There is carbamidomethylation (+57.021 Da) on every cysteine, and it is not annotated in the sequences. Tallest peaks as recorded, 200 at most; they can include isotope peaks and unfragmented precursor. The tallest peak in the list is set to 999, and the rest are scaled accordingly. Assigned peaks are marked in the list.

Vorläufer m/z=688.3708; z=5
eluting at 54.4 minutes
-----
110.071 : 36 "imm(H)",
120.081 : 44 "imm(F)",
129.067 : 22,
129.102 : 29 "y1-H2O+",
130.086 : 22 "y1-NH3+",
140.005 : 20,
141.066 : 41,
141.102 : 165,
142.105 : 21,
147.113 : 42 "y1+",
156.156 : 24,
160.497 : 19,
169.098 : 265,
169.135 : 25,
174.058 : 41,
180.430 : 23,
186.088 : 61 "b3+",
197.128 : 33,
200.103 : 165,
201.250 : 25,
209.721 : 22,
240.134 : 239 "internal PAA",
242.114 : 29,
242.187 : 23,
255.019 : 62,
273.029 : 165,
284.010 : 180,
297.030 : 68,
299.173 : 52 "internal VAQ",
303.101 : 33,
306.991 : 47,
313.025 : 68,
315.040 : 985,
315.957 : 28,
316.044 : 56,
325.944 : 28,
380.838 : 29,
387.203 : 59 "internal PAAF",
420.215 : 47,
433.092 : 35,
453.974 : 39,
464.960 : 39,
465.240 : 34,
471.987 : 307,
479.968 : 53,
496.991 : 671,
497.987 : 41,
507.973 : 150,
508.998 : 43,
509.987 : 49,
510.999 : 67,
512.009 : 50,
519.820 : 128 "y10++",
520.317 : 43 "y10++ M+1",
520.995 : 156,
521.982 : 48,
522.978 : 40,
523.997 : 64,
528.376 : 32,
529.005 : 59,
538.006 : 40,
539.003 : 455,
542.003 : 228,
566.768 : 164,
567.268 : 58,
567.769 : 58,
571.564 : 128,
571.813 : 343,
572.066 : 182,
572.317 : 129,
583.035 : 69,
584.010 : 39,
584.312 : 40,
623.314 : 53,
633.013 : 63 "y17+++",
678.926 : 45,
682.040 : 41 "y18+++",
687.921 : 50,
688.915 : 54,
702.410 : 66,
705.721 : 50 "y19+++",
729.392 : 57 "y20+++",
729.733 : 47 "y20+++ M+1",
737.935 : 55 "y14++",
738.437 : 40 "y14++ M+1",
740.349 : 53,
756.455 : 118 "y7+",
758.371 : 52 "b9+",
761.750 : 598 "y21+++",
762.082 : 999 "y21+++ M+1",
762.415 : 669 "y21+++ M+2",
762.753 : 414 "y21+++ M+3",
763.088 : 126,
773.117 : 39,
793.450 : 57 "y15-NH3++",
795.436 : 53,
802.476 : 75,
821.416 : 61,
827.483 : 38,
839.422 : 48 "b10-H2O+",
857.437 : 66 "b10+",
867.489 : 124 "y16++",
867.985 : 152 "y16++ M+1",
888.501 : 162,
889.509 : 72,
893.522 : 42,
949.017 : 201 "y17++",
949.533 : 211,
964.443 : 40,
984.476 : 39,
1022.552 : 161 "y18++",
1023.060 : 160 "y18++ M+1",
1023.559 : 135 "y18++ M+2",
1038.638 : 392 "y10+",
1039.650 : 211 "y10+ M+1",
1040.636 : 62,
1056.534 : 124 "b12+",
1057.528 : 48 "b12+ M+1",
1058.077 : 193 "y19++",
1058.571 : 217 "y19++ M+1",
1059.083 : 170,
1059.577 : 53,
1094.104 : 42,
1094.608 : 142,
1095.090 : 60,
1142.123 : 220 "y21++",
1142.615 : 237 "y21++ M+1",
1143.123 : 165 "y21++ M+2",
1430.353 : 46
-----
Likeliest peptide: GGATTSSPVVAQVPAAFYMQSVHLPGKPQTLAVK [0.90]
Modified residues: none; Calculated mass: 3436.8177 Da; Mass error: -0.0 ppm; Share of listed intensity explained: 45%; Bonds covered: 14 of 33; Organism: Homo sapiens

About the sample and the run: Organism(s): Homo sapiens. Proteins were subjected to digestion with trypsin. How were the ions fragmented? By HCD.